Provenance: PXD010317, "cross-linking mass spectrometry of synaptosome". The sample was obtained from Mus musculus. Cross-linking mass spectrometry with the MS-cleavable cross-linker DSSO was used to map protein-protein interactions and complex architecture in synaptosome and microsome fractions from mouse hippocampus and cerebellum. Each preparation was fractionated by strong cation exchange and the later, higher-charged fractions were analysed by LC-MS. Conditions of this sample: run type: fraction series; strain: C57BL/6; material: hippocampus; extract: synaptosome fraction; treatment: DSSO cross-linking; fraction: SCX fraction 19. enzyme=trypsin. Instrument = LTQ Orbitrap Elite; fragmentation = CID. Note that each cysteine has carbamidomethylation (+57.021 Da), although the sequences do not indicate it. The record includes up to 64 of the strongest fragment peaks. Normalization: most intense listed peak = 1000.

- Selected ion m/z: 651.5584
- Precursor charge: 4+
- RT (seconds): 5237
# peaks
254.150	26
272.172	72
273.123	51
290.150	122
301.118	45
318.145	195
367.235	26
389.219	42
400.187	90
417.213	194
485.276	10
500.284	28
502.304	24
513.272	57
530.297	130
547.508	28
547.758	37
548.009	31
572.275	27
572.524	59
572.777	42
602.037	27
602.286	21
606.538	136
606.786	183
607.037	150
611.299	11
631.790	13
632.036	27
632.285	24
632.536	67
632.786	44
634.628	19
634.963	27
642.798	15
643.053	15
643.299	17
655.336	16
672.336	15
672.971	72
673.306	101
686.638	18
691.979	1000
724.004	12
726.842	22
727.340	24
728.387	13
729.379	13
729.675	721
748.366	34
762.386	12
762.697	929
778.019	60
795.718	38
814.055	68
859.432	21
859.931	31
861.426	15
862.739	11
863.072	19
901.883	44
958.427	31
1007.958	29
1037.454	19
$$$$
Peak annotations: 272.172 y2, 655.336 y12^2+, 748.366 y14^2+, 634.628 y17^3+, 672.971 y18^3+, 691.979 y19^3+, 729.675 y20^3+, 547.508 y20^4+, 762.697 y21^3+, 572.275 y21^4+, 795.718 y22^3+, 318.145 b2, 417.213 b3, 530.297 b4, 778.019 b21^3+, 290.150 a2, 389.219 a3, 502.304 a4, 547.758 y20^4+ isotope, 548.009 y20^4+ 2nd isotope, 572.524 y21^4+ isotope, 572.777 y21^4+ 2nd isotope, 634.963 y17^3+ isotope, 673.306 y18^3+ isotope
First choice: W(diox)VVIGDENYGEGSSREHAALEPR
Confidence: 40%
Neutral mass: 2602.204 Da